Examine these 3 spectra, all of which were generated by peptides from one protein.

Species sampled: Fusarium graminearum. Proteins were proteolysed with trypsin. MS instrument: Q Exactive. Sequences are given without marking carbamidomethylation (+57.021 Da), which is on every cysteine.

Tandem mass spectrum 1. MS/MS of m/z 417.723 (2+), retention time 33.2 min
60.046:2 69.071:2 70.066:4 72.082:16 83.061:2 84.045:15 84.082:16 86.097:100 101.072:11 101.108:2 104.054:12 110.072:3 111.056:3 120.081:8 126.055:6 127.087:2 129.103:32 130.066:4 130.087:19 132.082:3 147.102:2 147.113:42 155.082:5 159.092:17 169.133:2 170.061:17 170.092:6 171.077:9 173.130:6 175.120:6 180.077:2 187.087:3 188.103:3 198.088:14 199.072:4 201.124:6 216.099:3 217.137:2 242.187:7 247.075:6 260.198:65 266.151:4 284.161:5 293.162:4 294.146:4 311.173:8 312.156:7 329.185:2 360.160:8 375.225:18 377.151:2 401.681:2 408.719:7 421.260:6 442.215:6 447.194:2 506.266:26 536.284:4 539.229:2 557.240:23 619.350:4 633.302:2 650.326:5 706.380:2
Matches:
  QSIMDLK | 0.99
Marked peaks: 60.046: Imm-S; 84.045: Imm-Q-NH3; 84.082: Imm-K-NH3; 86.097: Imm-L/I; 101.072: a1+; 101.108: Imm-K; 104.054: Imm-M; 129.103: y1-H2O+; 130.087: y1-NH3+; 147.113: y1+; 173.130: int SI-CO; 188.103: a2+; 198.088: b2-H2O+; 199.072: b2-NH3+; 201.124: int SI; 216.099: b2+; 242.187: y2-H2O+; 247.075: int MD; 260.198: y2+; 311.173: b3-H2O+; 312.156: b3-NH3+; 329.185: b3+; 360.160: int IMD; 375.225: y3+; 408.719: parent-H2O++; 442.215: b4-H2O+; 447.194: int SIMD; 506.266: y4+; 557.240: b5-H2O+; 619.350: y5+; 706.380: y6+

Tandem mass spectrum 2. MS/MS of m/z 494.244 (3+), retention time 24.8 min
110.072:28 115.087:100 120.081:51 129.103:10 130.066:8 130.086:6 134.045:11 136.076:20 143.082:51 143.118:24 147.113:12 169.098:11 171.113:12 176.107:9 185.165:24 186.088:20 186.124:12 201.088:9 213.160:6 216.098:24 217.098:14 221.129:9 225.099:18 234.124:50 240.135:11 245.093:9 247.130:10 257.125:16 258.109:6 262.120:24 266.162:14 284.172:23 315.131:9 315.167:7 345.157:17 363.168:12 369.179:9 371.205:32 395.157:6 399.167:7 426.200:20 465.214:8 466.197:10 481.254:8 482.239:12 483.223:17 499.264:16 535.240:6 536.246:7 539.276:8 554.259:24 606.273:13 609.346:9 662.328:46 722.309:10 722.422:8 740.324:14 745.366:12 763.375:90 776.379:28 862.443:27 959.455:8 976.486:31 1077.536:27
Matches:
  AANFTNVTYQSHK | 0.99
Marked peaks: 110.072: Imm-H; 115.087: a2+; 120.081: Imm-F; 129.103: y1-H2O+; 130.086: y1-NH3+; 136.076: Imm-Y; 143.082: b2+; 147.113: y1+; 186.088: int AN; 216.098: int TN; 225.099: int SH; 234.124: int NF-CO; 257.125: b3+; 262.120: int NF; 266.162: y2-H2O+; 284.172: y2+; 315.167: int TNV; 345.157: int NFT-H2O; 363.168: int NFT; 371.205: y3+; 481.254: y4-H2O+; 482.239: y4-NH3+; 499.264: y4+; 539.276: y9++; 662.328: y5+; 745.366: y6-H2O+; 763.375: y6+; 862.443: y7+; 959.455: y8-NH3+; 976.486: y8+; 1077.536: y9+
Another precursor seems to contribute: QDAPAAEGLD, 2+, precursor 493.72. Ions: 134.045: y1+; 247.130: y2+; 315.131: b3+; 483.223: b5+; 554.259: b6+; 740.324: b8+

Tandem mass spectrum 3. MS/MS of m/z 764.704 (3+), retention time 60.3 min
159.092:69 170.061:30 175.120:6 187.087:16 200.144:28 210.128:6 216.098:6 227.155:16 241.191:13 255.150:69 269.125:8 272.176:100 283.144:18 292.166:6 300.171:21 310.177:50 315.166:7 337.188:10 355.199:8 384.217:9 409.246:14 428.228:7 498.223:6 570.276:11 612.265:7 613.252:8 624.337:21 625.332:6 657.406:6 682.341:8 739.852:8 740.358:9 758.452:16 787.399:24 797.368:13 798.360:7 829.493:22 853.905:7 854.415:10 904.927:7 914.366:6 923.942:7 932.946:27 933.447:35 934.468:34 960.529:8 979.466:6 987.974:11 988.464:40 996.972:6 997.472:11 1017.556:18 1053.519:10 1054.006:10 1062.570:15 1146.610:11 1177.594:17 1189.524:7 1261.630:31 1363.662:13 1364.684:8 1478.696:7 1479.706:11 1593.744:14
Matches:
  WLQGTIDDWDKFYSQVYK | 0.99
Marked peaks: 159.092: Imm-W; 216.098: int SQ; 272.176: a2+; 292.166: y2-H2O+; 300.171: b2+; 310.177: y2+; 315.166: int SQV; 409.246: y3+; 428.228: b3+; 624.337: y5+; 682.341: y10++; 739.852: y11++; 740.358: y11++ isotope; 787.399: y6+; 797.368: y12++; 853.905: y13++; 923.942: y15-H2O++; 932.946: y15++; 933.447: y15++ isotope; 934.468: y7+; 987.974: y16-H2O++; 988.464: y16-NH3++; 996.972: y16++; 997.472: y16++ isotope; 1053.519: y17++; 1062.570: y8+; 1177.594: y9+; 1363.662: y10+; 1478.696: y11+; 1479.706: y11+ isotope; 1593.744: y12+

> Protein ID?
Methyltransferase (FUG_LOCUS145335, A0A4E9D7L3, Gibberella zeae).

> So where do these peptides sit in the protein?
WLQGTIDDWDKFYSQVYK (181-198), AANFTNVTYQSHK (278-290), QSIMDLK (345-351).

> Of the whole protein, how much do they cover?
Residues covered: 38; residues in the protein: 368; coverage: 10%.